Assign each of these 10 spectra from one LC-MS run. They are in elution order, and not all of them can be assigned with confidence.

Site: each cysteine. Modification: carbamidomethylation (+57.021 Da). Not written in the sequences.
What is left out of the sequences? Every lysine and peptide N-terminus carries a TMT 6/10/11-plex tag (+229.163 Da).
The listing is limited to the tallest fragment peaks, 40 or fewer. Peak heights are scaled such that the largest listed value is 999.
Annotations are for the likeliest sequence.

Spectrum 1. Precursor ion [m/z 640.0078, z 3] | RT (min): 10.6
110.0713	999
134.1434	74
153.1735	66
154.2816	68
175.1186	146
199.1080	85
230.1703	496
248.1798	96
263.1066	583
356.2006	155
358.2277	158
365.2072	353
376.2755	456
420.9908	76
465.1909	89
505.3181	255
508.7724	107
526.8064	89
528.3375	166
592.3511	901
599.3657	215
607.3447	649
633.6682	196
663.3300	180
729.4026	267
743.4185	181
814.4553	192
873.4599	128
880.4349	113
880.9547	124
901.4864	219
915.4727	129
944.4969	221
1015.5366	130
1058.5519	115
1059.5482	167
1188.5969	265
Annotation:
110.0713	H immonium
230.1703	intact tag
356.2006	y4-18^2
358.2277	b1
365.2072	y4^2
376.2755	y1
505.3181	y2
508.7724	y7^2
528.3375	b3
592.3511	y3
599.3657	b4
633.6682	precursor-18^3
663.3300	b12^2
729.4026	y4
743.4185	b6
814.4553	b7
901.4864	b8
915.4727	y6
1059.5482	b10
1188.5969	b11
Ranking: {"QGLAGSASTGEHSEK selected as M+1": "99%"}

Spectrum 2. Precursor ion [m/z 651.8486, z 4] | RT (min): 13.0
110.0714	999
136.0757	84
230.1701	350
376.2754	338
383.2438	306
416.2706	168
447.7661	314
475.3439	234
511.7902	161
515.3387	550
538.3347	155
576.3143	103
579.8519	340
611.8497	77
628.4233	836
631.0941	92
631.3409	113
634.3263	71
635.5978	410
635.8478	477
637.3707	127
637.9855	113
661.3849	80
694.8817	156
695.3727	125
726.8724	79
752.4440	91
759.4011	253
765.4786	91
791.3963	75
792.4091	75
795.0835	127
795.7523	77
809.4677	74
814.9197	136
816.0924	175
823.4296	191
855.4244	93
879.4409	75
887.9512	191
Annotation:
110.0714	H immonium
230.1701	intact tag
376.2754	y1
383.2438	b5^2
416.2706	b2
447.7661	b6^2
511.7902	b7^2
515.3387	b3
538.3347	y6^2
576.3143	b8^2
579.8519	y7-64^2
611.8497	y7^2
628.4233	b4
635.5978	precursor-64^4
635.8478	precursor-64^4 iso1
661.3849	y4
694.8817	y9-64^2
726.8724	y9^2
759.4011	y10-64^2
765.4786	b5
791.3963	y10^2
823.4296	y11-64^2
855.4244	y11^2
Ranking: {"SVVIHEQEDDM[Oxidation]GKGNNK selected as M+1": "99%"}

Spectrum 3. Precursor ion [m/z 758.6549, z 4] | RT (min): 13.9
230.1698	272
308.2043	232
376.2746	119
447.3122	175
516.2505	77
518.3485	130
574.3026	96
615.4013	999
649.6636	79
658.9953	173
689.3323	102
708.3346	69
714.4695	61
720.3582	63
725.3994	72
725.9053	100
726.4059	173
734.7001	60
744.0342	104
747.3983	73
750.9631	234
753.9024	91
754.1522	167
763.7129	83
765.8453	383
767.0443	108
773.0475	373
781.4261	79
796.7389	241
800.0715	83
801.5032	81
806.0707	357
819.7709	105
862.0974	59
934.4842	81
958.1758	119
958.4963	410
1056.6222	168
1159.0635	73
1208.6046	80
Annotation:
230.1698	intact tag
308.2043	y4^2
376.2746	y1
447.3122	y2
516.2505	b7^2
518.3485	y3
574.3026	b3
615.4013	y4
658.9953	b14^3
689.3323	b4
708.3346	b11^2
714.4695	y5
720.3582	b16^3
744.0342	b17^3
750.9631	y11^2
753.9024	precursor-18^4
754.1522	precursor-17^4
765.8453	b12^2
773.0475	b18^3
781.4261	y19^3
801.5032	y6
806.0707	b19^3
819.7709	y20^3
862.0974	b21^3
1056.6222	y9
1159.0635	b18^2
1208.6046	b19^2
Ranking: {"SQEDRGETGPEDSKPSASVPAAK selected as M+1": "99%"}

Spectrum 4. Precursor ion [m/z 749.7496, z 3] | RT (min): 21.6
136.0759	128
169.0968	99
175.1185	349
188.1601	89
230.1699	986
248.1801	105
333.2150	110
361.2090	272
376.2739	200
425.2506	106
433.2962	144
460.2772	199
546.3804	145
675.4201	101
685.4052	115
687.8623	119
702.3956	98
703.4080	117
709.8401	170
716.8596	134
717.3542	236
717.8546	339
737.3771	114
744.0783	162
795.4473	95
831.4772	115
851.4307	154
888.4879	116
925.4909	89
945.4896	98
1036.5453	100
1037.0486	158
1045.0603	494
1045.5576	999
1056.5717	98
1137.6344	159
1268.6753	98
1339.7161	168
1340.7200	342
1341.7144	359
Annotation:
136.0759	Y immonium
230.1699	intact tag
376.2739	y1
433.2962	y2
546.3804	y3
675.4201	y4
737.3771	b8^2
744.0783	precursor-17^3
851.4307	b10^2
Ranking: {"KLENCNYAVELGK, carrying a sodium ion in place of a proton (+21.982 Da) at an undetermined site": "35%"}

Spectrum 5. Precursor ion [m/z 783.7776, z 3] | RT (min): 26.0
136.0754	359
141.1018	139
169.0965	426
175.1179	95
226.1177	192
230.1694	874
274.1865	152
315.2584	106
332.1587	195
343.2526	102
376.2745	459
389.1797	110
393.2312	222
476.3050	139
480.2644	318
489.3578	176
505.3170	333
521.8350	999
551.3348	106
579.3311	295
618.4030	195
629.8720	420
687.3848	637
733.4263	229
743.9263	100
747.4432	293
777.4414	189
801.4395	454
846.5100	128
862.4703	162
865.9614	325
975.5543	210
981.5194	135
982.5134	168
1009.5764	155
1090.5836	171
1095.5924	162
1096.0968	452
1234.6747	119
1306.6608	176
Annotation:
230.1694	intact tag
315.2584	a1
343.2526	b1
376.2745	y1
505.3170	y2
521.8350	b5^2
618.4030	y3
629.8720	b7^2
687.3848	b8^2
743.9263	b9^2
747.4432	y4
777.4414	precursor-18^3
801.4395	b10^2
862.4703	y5
865.9614	b11^2
975.5543	y6
1090.5836	y7
1306.6608	y9
Ranking: {"INKLDTDDLDEIEK selected as M+1": "99%"}

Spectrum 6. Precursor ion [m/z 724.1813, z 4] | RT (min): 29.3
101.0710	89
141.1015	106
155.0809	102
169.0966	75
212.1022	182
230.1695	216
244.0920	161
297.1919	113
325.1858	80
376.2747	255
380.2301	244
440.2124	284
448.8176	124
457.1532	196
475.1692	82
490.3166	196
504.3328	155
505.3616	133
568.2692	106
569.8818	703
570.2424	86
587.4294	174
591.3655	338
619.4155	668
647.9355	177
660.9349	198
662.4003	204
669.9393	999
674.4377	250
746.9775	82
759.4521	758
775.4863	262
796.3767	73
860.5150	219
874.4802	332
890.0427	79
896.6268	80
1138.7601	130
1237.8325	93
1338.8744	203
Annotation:
101.0710	Q immonium
141.1015	internal PA-28
155.0809	internal PG
169.0966	internal PA
212.1022	internal PGG
230.1695	intact tag
244.0920	internal DQ
325.1858	internal PGGI
376.2747	y1
380.2301	y5^2
440.2124	internal PGGID
448.8176	b4^2
490.3166	y2
505.3616	b5^2
568.2692	internal PGGIDQ
569.8818	b6^2
587.4294	b1
591.3655	y3
619.4155	b7^2
660.9349	b8-18^2
662.4003	y4
669.9393	b8^2
746.9775	b10^2
759.4521	y5
775.4863	b11^2
874.4802	y6
896.6268	b4
1138.7601	b6
1237.8325	b7
1338.8744	b8
Ranking: {"KPVILEVTPGGIDQIDPATNK selected as M+1": "99%"}

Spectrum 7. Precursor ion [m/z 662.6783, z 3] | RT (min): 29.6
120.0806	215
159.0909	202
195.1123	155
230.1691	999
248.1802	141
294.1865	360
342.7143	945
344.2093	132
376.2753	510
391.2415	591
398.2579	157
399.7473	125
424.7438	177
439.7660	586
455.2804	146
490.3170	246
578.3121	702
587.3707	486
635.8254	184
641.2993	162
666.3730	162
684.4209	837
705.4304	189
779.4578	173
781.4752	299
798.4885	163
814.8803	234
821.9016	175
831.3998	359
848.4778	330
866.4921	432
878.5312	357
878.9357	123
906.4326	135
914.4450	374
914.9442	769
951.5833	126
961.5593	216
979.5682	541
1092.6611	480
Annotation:
159.0909	W immonium
230.1691	intact tag
344.2093	b1
376.2753	y1
578.3121	y7^2
635.8254	y8^2
705.4304	y4
821.9016	y12^2
831.3998	b6
Ranking: {"NAATEDLWESLEK, carrying a sodium ion in place of a proton (+21.982 Da) at an undetermined site": "30%"}

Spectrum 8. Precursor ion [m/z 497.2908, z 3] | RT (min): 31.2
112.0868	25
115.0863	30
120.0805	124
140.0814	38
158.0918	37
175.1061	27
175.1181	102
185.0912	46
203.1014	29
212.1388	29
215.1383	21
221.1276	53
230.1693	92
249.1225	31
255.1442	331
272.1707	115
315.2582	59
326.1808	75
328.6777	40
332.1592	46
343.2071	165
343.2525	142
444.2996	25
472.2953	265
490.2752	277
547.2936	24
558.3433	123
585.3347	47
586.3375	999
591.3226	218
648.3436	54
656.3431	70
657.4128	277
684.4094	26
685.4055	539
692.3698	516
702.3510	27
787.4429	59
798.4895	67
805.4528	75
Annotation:
112.0868	R-17 immonium
120.0805	F immonium
158.0918	y1-17
175.1061	internal TT-28
175.1181	y1
185.0912	internal TT-18
203.1014	internal TT
215.1383	internal LT
221.1276	internal TF-28
230.1693	intact tag
249.1225	internal TF
255.1442	y2-17
272.1707	y2
315.2582	a1
326.1808	y3-17
343.2071	y3
343.2525	b1
444.2996	a2
472.2953	b2
490.2752	y4
558.3433	a3
586.3375	b3
591.3226	y5
657.4128	a4
685.4055	b4
692.3698	y6
787.4429	y7-18
798.4895	b5
805.4528	y7
Ranking: {"IENVLTTFAPR": "99%"}

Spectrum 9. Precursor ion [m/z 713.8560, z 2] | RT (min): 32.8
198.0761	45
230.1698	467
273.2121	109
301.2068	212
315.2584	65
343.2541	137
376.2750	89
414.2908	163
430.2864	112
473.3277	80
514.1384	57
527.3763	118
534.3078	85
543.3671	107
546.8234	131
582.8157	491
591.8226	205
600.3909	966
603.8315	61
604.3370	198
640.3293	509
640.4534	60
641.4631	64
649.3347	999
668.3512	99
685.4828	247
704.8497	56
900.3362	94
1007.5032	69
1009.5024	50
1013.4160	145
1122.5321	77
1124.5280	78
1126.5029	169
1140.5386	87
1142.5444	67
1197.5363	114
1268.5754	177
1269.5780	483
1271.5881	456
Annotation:
230.1698	intact tag
273.2121	a1
301.2068	b1
414.2908	b2
514.1384	y5
527.3763	b3
640.4534	b4
704.8497	precursor-18^2
900.3362	y8
1013.4160	y9
1126.5029	y10
Ranking: {"ALLLLCGGDDE plus a sodium ion in place of a proton (+21.982 Da), site not determined": "40%"}

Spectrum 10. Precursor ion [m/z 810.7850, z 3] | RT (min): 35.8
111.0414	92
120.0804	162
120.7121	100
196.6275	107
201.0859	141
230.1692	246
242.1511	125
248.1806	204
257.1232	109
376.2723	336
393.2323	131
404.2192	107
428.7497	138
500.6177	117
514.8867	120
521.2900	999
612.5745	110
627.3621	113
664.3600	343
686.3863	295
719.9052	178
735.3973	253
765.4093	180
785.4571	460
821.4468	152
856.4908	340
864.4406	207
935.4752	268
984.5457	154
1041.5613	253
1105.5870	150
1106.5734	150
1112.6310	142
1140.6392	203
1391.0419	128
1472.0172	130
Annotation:
201.0859	internal AE
230.1692	intact tag
257.1232	internal AQG
376.2723	y1
664.3600	y3
686.3863	b4
735.3973	y4
785.4571	b5
856.4908	b6
864.4406	y5
935.4752	y6
984.5457	b7
1041.5613	b8
1105.5870	y8
1140.6392	b9
Ranking: {"LDVEVAQGVIAGIAEACQK selected as M+1": "99%"}

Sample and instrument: This one is from Gallus gallus. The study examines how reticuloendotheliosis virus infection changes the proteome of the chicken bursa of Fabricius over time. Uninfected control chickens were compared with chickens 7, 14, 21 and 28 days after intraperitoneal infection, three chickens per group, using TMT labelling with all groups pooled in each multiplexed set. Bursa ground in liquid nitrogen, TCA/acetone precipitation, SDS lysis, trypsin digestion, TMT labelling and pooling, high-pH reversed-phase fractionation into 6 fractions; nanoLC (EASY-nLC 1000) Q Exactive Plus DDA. The sample: strain: specific-pathogen-free chicken; material: bursa of Fabricius; fraction: 5. The proteins were cleaved with trypsin. Setup: Q Exactive Plus, HCD.